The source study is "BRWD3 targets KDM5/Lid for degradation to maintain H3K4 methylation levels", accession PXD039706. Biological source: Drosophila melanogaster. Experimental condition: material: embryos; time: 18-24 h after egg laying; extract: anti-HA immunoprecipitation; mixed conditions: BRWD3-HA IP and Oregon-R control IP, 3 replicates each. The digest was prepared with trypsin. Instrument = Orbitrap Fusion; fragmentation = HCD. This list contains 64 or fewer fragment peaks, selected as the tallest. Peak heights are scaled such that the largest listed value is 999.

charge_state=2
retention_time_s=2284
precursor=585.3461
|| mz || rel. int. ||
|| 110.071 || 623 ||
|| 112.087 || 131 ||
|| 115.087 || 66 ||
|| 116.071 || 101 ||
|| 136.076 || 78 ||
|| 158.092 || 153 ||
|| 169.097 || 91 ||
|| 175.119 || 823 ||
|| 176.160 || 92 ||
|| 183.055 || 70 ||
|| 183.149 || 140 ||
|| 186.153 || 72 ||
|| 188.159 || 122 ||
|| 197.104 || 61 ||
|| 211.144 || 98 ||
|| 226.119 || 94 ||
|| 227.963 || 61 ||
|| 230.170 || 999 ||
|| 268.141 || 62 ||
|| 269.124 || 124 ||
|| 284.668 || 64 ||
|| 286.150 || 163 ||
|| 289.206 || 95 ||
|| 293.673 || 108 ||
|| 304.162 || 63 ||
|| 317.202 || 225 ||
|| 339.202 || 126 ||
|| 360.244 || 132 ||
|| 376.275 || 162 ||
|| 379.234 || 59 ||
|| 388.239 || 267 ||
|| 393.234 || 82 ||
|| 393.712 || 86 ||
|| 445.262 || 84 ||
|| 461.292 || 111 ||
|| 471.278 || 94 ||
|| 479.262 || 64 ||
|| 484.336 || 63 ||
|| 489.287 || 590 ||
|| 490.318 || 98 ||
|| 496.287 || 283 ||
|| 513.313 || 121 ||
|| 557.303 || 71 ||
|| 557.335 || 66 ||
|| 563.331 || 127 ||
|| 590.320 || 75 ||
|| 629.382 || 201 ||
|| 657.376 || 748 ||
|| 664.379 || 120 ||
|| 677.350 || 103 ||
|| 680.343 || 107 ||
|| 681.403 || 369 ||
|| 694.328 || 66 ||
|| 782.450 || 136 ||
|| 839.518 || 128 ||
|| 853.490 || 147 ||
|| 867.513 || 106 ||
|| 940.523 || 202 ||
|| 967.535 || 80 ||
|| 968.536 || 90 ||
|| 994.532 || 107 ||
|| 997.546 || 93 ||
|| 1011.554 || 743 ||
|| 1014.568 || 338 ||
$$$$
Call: [TMT6plex]-SATPAPLQR
Posterior probability: 99%
Close rivals: none found
Modifications: a TMT 6/10/11-plex tag on the N-terminus
Calculated mass: 1168.6767 Da
Precursor mass error: +0.8 ppm
Matched intensity: 58%
Bonds covered: 6 of 8
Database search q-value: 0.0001
Observed mass: 1168.678 Da
Order not shown by the fragments: P4-A5, P6-L7
Explained peaks: whole tag 230.170; y1 175.119; b5 657.376; b3 489.287; y6 681.403; y4-NH3 496.287; b2 388.239; b1 317.202; a5 629.382; y2-NH3 286.150; y1-NH3 158.092; y8 853.490; PL-CO internal 183.149; y7 782.450; a2 360.244; imm. R-NH3 112.087; a7 839.518; PLQ internal 339.202; y4 513.313; y6-NH3 664.379; a3 461.292; b7 867.513; PL internal 211.144; a1 289.206; b3-H2O 471.278; PA internal 169.097; PAPL internal 379.234